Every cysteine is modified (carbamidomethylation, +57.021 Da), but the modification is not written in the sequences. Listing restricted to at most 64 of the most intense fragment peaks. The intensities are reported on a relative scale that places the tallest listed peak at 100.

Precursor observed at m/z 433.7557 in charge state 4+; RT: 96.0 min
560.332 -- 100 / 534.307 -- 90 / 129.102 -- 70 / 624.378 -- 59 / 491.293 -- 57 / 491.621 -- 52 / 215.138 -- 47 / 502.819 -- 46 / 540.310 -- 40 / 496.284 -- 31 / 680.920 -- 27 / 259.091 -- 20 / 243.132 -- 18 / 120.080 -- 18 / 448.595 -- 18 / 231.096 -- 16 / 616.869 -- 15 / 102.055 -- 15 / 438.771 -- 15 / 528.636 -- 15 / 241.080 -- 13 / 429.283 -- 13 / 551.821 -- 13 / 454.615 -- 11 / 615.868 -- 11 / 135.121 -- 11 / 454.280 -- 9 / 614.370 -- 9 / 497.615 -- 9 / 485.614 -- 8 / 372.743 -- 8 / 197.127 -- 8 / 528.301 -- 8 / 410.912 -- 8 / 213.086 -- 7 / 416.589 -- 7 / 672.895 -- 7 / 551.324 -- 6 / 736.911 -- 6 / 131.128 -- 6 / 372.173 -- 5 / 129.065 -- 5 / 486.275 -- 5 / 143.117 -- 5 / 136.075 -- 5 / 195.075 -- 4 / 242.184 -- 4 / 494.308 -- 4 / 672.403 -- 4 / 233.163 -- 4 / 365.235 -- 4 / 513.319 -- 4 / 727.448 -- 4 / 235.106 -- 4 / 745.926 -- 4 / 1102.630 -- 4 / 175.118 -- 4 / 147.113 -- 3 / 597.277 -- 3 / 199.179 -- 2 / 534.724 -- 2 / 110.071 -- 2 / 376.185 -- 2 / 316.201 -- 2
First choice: IEEIKDFLLTARRK (confidence 0.99)
PTMs: none | Formula: C78H134N22O22 | Monoisotopic mass: 1731.0043 Da | Precursor mass error: -6.1 ppm | Matched intensity: 59% | Bonds covered: 10 of 13 | Protein: Large ribosomal subunit protein eL38 (RPL38, P63173) | Species: Homo sapiens | Precursor neutral mass: 1730.994 Da
Peak identities: y(1) +K = 147.113, y(5)++ = 316.201, y(6)++ +L = 372.743, y(7)++ +L = 429.283, y(8)++ +F = 502.819, y(9)++ +D = 560.332, y(10)++ +K = 624.378, y(10)+++ = 416.589, y(11)++ +I = 680.920, y(11)+++ = 454.280, y(13)+++ +EE = 540.310, b(2) +IE = 243.132, b(3) +E = 372.173, y(1)-H2O = 129.102, y(4)-NH3 = 513.319, y(5)-NH3 = 614.370, y(6)-NH3 = 727.448, y(8)-NH3++ = 494.308, y(9)-NH3 = 1102.630, y(9)-H2O++ = 551.324, y(9)-NH3++ = 551.821, y(10)-NH3++ = 615.868, y(11)-NH3++ = 672.403, a(2) = 215.138, int(EE-CO) = 231.096, int(EE-H2O) = 241.080, int(IK) = 242.184, int(EE) = 259.091, int(DFL) = 376.185, imm E = 102.055, imm F = 120.080, y(11)+++ isotope = 454.615

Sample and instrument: The biological material was derived from Homo sapiens. The proteins underwent trypsin digestion. Fragmentation used: HCD.